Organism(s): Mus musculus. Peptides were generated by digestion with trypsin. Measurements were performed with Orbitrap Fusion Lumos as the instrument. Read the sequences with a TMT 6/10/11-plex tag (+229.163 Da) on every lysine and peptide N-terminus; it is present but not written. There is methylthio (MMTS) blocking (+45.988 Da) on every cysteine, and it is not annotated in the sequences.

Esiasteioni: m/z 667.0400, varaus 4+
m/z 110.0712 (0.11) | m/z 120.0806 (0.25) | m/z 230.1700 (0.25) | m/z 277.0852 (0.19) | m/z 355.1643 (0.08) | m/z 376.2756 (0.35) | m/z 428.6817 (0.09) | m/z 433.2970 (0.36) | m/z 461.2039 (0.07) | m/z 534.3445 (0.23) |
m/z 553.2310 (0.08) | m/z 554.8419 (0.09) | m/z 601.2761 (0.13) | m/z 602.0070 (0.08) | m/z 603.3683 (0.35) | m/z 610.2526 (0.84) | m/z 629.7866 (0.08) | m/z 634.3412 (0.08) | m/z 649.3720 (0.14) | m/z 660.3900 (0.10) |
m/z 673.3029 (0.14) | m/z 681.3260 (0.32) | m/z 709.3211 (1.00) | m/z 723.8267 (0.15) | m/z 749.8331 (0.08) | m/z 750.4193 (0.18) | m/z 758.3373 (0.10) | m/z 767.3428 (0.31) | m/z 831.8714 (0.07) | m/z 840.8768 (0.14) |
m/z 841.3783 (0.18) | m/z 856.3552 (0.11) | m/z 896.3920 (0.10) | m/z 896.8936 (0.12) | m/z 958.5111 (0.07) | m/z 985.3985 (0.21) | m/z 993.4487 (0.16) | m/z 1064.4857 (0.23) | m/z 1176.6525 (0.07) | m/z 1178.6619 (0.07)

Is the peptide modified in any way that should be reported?
Yes, namely oxidation on M6 and phosphorylation on Y15.

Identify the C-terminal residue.
The residue is lysine (K).

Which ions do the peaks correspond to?
- y1 +K, 376.2756
- y2 +G, 433.2970
- y3 +T, 534.3445
- y4 +D, 649.3720
- y5 +T, 750.4193
- y6 +Y[Phospho], 993.4487
- y7 +A, 1064.4857
- y8^2+ +H, 601.2761
- y9^2+ +G, 629.7866
- y10^2+ +S, 673.3029
- y11^2+ +T, 723.8267
- y12^2+ +S, 767.3428
- y13^2+ +F, 840.8768
- b3 +SCS, 553.2310
- b4 +G, 610.2526
- b5 +V, 709.3211
- b6 +M[Oxidation], 856.3552
- b7 +E, 985.3985
- y12-H2O^2+, 758.3373
- y13-H2O^2+, 831.8714
- y14-H2O^2+, 896.3920
- a5, 681.3260
- M[Oxidation]E internal, 277.0852
- H immonium, 110.0712
- F immonium, 120.0806
- whole tag, 230.1700
- y13^2+ isotope, 841.3783
- y14-H2O^2+ isotope, 896.8936

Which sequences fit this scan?
- SCSGVM[Oxidation]EFSTSGHAY[Phospho]TDTGK (99%)